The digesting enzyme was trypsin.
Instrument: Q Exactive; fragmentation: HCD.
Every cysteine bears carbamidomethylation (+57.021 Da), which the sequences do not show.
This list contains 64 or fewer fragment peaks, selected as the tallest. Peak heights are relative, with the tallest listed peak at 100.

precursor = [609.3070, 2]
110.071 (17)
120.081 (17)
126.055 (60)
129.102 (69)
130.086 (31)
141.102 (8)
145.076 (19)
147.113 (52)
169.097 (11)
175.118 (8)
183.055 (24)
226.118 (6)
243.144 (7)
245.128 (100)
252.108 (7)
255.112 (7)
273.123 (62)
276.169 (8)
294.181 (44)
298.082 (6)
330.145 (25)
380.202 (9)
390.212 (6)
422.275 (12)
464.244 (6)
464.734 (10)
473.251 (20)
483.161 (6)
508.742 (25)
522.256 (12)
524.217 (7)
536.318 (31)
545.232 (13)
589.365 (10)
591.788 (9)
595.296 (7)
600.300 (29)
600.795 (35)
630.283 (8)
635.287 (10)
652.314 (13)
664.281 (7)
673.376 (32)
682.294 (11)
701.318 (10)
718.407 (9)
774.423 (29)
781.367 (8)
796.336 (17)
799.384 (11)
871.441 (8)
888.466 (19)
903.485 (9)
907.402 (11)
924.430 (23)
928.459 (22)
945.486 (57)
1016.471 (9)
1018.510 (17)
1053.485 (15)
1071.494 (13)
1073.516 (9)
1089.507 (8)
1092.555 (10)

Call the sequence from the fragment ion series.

The neutral mass calculated from the precursor m/z 609.3070 and charge 2+ is 1216.599 Da.

y series, read from the C-terminus, beginning at water plus a proton (19.018):
y1 147.113: +128.095 = K
y2 294.181: +147.068 = F
y3 422.275: +128.094 = K
y4 536.318: +114.043 = N
y5 673.376: +137.058 = H
y6 774.423: +101.047 = T
y7 888.466: +114.043 = N
y8 945.486: +57.020 = G
y9 1092.555: +147.069 = F
How far from the last y ion to MH+? 125.05 = P with the terminal +27.99

b series, reading in from the N-terminus, initial value a proton (1.007):
b1 126.055: +125.048 = P with the terminal +27.99
b2 273.123: +147.068 = F
b3 330.145: +57.022 = G
b5 545.232: +215.087 = maybe N + T, or Q + S; order not shown
b6 682.294: +137.062 = H
b7 796.336: +114.042 = N
b8 924.430: +128.094 = K
b9 1071.494: +147.064 = F
From the last b ion up to MH+ less water: 128.10 = K

The peptide matched here is [Formyl]-PFGNTHNKFK; its mass is calculated as 1216.599 Da.

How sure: strong, 85%
What each peak is: 147.113 [y1], 294.181 [y2], 422.275 [y3], 536.318 [y4], 673.376 [y5], 774.423 [y6], 888.466 [y7], 945.486 [y8], 473.251 [y8++], 1092.555 [y9], 126.055 [b1], 273.123 [b2], 330.145 [b3], 545.232 [b5], 682.294 [b6], 796.336 [b7], 924.430 [b8], 1071.494 [b9], 129.102 [y1-H2O], 130.086 [y1-NH3], 276.169 [y2-H2O], 871.441 [y7-NH3], 928.459 [y8-NH3], 464.244 [y8-H2O++], 464.734 [y8-NH3++], 255.112 [b2-H2O], 664.281 [b6-H2O], 907.402 [b8-NH3], 1053.485 [b9-H2O], 245.128 [a2], 600.300 [p-H2O++], 600.795 [p-NH3++], 243.144 [int. NK], 252.108 [int. HN], 380.202 [int. HNK], 390.212 [int. NKF], 110.071 [H immonium], 120.081 [F immonium]